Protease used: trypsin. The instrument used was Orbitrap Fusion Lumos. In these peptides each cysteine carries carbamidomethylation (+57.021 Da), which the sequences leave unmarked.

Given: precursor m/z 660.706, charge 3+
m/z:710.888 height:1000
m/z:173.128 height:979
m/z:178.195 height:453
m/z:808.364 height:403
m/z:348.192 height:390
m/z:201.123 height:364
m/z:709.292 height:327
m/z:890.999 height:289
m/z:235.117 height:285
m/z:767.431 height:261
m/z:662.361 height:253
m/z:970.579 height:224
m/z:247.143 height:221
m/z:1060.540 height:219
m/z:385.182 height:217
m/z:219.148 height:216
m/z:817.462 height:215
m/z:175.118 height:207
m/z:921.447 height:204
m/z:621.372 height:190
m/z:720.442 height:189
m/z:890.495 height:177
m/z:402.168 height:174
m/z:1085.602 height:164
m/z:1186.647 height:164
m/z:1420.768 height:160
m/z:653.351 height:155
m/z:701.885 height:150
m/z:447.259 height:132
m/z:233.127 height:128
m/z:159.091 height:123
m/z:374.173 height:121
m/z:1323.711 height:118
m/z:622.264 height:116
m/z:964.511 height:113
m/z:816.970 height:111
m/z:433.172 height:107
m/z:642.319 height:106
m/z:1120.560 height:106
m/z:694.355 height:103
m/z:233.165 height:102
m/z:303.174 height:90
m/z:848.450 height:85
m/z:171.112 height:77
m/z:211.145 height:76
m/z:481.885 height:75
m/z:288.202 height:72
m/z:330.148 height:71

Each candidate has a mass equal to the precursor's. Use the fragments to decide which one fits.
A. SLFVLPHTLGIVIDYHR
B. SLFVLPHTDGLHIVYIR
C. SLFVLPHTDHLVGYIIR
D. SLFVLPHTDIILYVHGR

Pick C, SLFVLPHTDHLVGYIIR. How many b and y ions does each candidate match? 13 for A, 15 for B, 17 for C and 14 for D.

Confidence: 99%
Peak assignments: a2 (173.128) | y1 (175.118) | b2 (201.123) | LP internal (211.145) | FV-CO internal (219.148) | PH internal (235.117) | FV internal (247.143) | y2 (288.202) | b3 (348.192) | b4 (447.259) | y5 (621.372) | y11-H2O²⁺ (653.351) | y11²⁺ (662.361) | y12-H2O²⁺ (701.885) | y12²⁺ (710.888) | y6 (720.442) | y13²⁺ (767.431) | y14²⁺ (816.970) | y15²⁺ (890.495) | y15²⁺ isotope (890.999) | y8 (970.579) | y9 (1085.602) | y10 (1186.647) | y11 (1323.711) | y12 (1420.768)